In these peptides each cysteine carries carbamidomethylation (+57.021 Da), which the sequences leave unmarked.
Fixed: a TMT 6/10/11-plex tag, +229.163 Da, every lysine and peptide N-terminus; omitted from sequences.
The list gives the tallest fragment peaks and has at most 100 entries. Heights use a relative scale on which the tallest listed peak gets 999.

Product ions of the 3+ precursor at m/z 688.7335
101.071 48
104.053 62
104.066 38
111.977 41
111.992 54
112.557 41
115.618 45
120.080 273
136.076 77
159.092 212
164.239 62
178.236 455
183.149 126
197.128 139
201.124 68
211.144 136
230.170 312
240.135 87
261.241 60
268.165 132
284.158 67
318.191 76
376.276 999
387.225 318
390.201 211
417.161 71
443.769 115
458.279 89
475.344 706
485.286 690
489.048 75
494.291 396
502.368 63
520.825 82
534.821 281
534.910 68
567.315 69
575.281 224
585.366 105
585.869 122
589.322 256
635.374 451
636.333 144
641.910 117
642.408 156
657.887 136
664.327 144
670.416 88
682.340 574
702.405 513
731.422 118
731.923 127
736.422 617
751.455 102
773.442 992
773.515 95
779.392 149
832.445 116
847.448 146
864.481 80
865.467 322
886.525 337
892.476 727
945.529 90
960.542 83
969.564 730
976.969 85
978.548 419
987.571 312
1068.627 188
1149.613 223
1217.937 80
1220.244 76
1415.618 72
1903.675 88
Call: EVMLALTVLETCVK
Confidence in the match: 0.99
Elemental formula: C86[13C]8H164N18[15N]2O26S2; Calculated monoisotopic mass: 2063.1776 Da; Share of listed intensity explained: 47%; Cleavages seen: 12 of 13; Observed mass: 2063.179 Da; Order not shown by the fragments: E1-V2
Annotated peaks: 376.276 = y1, 475.344 = y2, 635.374 = y3, 318.191 = y3(2+), 736.422 = y4, 865.467 = y5, 978.548 = y6, 458.279 = b2, 589.322 = b3, 702.405 = b4, 773.442 = b5, 886.525 = b6, 987.571 = b7, 847.448 = y5-H2O, 960.542 = y6-H2O, 969.564 = b7-H2O, 1068.627 = b8-H2O, 201.124 = int TV, 104.053 = imm. M, 230.170 = tag ion

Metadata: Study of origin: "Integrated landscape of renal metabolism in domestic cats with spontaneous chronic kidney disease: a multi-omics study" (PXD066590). The specimen is from Felis catus. Sample details: material: kidney medulla. Proteolysis: trypsin. MS/MS acquired on Orbitrap Fusion Lumos.